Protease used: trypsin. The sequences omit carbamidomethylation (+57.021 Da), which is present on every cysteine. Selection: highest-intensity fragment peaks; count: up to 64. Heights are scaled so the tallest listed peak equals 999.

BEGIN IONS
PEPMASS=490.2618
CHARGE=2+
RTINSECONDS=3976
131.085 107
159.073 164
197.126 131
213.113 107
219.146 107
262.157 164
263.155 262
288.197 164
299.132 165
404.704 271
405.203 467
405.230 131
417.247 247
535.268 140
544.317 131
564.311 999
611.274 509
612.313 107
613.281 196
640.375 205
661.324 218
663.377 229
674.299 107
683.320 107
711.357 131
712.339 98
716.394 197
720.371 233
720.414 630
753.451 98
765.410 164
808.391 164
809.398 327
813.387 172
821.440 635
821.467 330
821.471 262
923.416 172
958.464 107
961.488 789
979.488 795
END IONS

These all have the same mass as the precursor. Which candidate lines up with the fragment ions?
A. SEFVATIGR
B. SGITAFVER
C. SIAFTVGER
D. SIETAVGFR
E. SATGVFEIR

Result: E, SATGVFEIR. Matched b and y ions per candidate: 0 for A, 0 for B, 0 for C, 0 for D and 7 for E.

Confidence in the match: 99%
Matched peaks:
288.197	y2
417.247	y3
564.311	y4
663.377	y5
720.414	y6
821.440	y7
159.073	b2
299.132	b4-H2O
674.299	b7-H2O